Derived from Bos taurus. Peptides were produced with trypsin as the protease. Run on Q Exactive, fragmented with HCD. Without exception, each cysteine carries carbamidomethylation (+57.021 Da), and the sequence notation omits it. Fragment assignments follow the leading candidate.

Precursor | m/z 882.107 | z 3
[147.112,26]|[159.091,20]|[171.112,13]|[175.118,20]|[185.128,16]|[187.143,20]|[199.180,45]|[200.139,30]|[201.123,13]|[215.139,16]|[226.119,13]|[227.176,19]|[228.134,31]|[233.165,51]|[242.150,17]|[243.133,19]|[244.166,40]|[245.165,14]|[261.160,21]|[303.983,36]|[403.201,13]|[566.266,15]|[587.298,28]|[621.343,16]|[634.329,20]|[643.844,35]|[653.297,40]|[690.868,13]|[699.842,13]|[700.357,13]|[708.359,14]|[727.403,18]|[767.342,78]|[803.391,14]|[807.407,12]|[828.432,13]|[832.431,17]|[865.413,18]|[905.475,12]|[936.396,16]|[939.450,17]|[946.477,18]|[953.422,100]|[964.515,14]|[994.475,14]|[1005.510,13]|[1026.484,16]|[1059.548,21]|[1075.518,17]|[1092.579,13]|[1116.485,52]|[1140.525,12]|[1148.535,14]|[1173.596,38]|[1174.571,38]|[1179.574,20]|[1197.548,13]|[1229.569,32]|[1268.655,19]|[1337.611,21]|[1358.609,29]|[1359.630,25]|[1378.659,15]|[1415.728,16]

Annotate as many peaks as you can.
175.12 [y1], 403.20 [y3], 566.27 [y4], 653.30 [y5], 767.34 [y6], 953.42 [y7], 1116.49 [y8], 1229.57 [y9], 1358.61 [y10], 228.13 [b2], 1059.55 [b10], 1173.60 [b11], 587.30 [b11^2], 643.84 [b12^2], 1415.73 [b13], 708.36 [b13^2], 936.40 [y7-NH3], 1268.66 [b12-H2O], 699.84 [b13-NH3^2], 200.14 [a2], 185.13 [internal IA], 199.18 [internal II-CO], 215.14 [internal IE-CO], 227.18 [internal II], 243.13 [internal IE], 159.09 [W immonium]

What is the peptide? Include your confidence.
NIIAHAPNLDNIELYWNSYNNR - 90%

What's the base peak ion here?
It is y7 at m/z 953.422: the last 7 residues (WNSYNNR), charge 1+.